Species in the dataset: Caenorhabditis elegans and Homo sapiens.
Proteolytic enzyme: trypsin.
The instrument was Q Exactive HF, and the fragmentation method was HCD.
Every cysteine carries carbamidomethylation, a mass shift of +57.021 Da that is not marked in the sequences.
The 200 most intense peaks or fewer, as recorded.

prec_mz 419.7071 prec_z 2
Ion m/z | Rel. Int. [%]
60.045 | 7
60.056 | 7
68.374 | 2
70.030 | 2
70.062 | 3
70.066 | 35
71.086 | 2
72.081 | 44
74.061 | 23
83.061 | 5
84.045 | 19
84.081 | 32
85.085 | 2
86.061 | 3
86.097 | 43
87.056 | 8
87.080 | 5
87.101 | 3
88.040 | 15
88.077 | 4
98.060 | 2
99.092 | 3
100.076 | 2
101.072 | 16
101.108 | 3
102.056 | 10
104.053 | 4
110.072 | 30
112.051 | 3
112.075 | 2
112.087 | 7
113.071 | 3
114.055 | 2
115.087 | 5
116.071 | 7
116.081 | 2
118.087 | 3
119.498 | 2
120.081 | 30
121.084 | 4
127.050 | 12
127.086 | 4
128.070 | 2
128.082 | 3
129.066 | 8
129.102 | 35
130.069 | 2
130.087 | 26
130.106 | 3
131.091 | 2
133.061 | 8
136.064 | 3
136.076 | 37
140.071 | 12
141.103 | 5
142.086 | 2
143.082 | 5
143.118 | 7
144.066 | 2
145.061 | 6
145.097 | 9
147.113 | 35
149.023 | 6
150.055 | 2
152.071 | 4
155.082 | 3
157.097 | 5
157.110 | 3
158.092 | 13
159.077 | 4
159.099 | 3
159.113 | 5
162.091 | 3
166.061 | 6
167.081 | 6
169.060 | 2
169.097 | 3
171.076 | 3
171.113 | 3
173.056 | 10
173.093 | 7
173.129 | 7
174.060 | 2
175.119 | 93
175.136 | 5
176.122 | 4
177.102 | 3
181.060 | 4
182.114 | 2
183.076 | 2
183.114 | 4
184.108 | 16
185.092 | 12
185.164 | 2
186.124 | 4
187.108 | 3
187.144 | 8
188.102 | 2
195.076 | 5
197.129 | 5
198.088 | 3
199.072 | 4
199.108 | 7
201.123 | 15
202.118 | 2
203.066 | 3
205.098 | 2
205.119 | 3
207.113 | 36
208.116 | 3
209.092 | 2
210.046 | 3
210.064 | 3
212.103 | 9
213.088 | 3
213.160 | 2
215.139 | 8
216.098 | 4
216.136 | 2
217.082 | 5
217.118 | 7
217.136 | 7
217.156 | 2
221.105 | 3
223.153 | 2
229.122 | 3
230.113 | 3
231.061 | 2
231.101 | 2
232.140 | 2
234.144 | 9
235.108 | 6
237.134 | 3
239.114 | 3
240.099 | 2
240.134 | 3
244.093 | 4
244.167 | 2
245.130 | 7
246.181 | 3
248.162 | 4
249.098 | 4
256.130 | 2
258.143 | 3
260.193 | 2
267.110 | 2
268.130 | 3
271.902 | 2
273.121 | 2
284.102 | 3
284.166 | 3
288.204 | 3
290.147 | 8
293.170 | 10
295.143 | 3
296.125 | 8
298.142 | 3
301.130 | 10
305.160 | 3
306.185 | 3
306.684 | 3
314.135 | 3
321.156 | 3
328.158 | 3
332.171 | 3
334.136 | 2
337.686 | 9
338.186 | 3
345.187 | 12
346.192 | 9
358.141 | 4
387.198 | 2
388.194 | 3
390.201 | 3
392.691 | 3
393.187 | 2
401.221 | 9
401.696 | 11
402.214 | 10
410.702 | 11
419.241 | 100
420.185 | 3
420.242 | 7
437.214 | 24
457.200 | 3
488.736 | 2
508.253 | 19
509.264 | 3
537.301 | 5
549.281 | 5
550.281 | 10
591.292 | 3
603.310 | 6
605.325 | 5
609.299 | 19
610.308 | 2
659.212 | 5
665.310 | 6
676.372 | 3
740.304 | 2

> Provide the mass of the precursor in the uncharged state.
From (m/z − 1.00728) × 2 we get 837.400 Da.

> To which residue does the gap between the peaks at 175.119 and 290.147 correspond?
The step is 115.028; aspartate (D) has residue mass 115.027 and matches it.

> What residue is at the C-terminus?
Residue: arginine (R).

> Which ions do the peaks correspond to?
Imm-T: 74.061
Imm-Q-NH3: 84.045
Imm-D: 88.040
a1: 101.072
Imm-R-NH3: 112.087
Imm-F: 120.081
Imm-F 13C: 121.084
y1-H2O: 157.110
y1-NH3: 158.092
y1: 175.119
y1 13C: 176.122
a2: 202.118
b2-H2O: 212.103
b2-NH3: 213.088
b2: 230.113
y2-NH3: 273.121
y2: 290.147
b3-NH3: 314.135
parent-H2O(2+): 410.702
y3: 437.214
y4: 508.253
y5-H2O: 591.292
y5: 609.299
y5 13C: 610.308

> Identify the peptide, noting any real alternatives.
QTTAFDR
ID confidence: highly likely
Close rivals: none in contention

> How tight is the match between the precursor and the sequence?
The calculated m/z comes out at 419.7063, for an error of +1.9 ppm.

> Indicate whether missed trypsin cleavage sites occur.
No.

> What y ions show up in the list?
y1, y2, y3, y4 and y5.